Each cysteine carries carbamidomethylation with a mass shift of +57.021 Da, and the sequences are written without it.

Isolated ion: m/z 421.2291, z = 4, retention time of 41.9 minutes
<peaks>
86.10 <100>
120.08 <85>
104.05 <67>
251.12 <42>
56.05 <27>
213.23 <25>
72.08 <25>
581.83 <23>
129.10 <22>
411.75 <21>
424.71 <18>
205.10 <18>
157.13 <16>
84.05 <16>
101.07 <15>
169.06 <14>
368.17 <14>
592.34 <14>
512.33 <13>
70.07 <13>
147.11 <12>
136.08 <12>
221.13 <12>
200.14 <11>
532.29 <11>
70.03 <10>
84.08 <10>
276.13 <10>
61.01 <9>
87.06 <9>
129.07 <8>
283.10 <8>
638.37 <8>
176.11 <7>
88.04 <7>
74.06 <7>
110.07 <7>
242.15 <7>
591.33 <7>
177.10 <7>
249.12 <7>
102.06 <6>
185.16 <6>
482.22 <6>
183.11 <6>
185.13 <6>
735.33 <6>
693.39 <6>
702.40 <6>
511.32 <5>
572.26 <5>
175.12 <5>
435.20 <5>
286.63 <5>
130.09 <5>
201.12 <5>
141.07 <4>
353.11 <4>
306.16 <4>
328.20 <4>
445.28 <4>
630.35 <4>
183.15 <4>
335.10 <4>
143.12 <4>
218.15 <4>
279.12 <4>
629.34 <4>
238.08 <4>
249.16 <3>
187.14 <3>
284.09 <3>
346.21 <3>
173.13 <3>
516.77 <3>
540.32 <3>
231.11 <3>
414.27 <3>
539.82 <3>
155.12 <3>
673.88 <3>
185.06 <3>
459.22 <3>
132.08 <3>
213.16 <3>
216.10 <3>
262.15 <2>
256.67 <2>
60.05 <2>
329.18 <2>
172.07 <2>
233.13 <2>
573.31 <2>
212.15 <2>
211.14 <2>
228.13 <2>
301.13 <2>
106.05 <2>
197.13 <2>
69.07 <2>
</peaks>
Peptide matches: {"MFGAIVNRPNHVQAK": "near certain"}
Mods: none; Formula: C74H120N24O19S; Calculated mass: 1680.8882 Da; Precursor error: -0.6 ppm; Bond coverage: 9 of 14; Taxon: Cryptococcus neoformans
Matched peaks:
- 147.11: y1
- 74.06: y1 2+
- 218.15: y2
- 346.21: y3
- 445.28: y4
- 532.29: y9 2+
- 581.83: y10 2+
- 638.37: y11 2+
- 673.88: y12 2+
- 702.40: y13 2+
- 279.12: b2
- 129.10: y1-H2O
- 130.09: y1-NH3
- 200.14: y2-H2O
- 201.12: y2-NH3
- 328.20: y3-H2O
- 329.18: y3-NH3
- 573.31: y10-NH3 2+
- 251.12: a2
- 129.07: internal-GA
- 157.13: internal-AI-CO
- 177.10: internal-FG-CO
- 185.13: internal-AI
- 185.16: internal-IV-CO
- 205.10: internal-FG
- 213.16: internal-IV
- 228.13: internal-VQ
- 242.15: internal-GAI
- 276.13: internal-FGA
- 70.07: imm. P
- 72.08: imm. V
- 84.05: imm. Q-NH3
- 84.08: imm. K-NH3
- 86.10: imm. L/I
- 87.06: imm. N
- 101.07: imm. Q
- 104.05: imm. M
- 110.07: imm. H
- 120.08: imm. F

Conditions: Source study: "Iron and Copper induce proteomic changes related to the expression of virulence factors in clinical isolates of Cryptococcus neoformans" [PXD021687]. The sample under study is from Cryptococcus neoformans VNI. The sample: strain: clinical isolate 2807 (VNI); material: cytoplasmic protein extract of yeast cells; medium: minimal medium. The enzyme used for digestion was trypsin. Tandem mass spectra were obtained on Q Exactive HF.